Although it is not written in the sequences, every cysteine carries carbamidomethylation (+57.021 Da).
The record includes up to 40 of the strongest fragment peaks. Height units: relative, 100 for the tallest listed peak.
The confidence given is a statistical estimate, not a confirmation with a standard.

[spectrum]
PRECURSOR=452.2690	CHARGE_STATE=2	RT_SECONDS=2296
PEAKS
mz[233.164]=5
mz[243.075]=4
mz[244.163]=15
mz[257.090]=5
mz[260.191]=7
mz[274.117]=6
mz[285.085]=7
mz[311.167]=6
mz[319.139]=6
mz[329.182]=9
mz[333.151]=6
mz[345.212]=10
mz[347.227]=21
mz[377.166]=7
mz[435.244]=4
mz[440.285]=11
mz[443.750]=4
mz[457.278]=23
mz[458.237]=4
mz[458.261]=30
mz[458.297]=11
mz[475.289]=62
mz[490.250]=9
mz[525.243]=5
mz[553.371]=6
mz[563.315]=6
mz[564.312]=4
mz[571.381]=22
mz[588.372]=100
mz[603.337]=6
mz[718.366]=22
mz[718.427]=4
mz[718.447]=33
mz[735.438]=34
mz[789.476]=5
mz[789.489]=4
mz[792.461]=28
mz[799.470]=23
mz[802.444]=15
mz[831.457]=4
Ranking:
  NAFILTPK | 99%
Formula: C43H70N10O11
Precursor error: +1.0 ppm
Bond coverage: 6 of 7
Source protein: Aspartate carbamoyltransferase (pyrB, A0ABY6HQW9)
Precursor neutral mass: 902.523 Da
Matched peaks: 244.163 -> y(2); 333.151 -> b(3); 345.212 -> y(3); 440.285 -> y(4)-18; 443.750 -> prec-17^2; 458.297 -> y(4); 475.289 -> int FILT; 553.371 -> y(5)-18; 571.381 -> y(5); 718.447 -> y(6); 789.489 -> y(7)

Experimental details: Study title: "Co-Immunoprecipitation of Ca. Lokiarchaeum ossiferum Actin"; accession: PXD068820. Species sampled: Candidatus Lokiarchaeum ossiferum. The protein sample was treated with trypsin for digestion. Instrument = timsTOF HT.